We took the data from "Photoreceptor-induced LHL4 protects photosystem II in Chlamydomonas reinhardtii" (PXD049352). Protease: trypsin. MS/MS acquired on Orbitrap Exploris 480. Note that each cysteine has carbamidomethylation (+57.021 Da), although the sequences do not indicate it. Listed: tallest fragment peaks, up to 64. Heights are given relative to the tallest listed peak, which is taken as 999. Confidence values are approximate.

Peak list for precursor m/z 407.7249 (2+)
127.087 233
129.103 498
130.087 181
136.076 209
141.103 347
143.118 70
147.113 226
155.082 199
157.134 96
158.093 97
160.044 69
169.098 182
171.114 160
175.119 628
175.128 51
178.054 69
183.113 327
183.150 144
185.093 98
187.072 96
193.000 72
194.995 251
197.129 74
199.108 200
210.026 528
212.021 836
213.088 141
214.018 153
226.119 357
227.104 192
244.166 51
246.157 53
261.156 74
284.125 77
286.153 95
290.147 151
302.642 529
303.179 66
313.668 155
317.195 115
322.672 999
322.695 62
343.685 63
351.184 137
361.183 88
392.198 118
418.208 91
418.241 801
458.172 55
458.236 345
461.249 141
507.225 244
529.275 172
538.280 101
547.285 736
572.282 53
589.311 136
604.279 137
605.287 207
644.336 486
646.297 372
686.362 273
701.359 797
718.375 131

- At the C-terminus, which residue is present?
  Arginine, written R.

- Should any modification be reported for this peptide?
  No reportable modification.

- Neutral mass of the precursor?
  Applying (m/z − 1.00728) × 2 yields 813.435 Da.

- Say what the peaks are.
  175.119 y1
246.157 y2
317.195 y3
418.241 y4
547.285 y5
644.336 y6
322.672 y6²⁺
701.359 y7
351.184 y7²⁺
171.114 b2
158.093 y1-NH3
529.275 y5-H2O
313.668 y6-H2O²⁺
143.118 a2
284.125 GPE internal

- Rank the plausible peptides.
  LGPETAAR
How sure: 99%

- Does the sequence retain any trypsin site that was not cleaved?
  It has none.

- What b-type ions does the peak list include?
  b2.

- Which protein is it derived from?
  NAD-dependent epimerase/dehydratase domain-containing protein (CHLRE_03g199150v5, A0A2K3DZJ9), residues 233 to 240.

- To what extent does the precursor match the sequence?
  The calculated m/z equals 407.7245; accordingly, the error equals +1.0 ppm.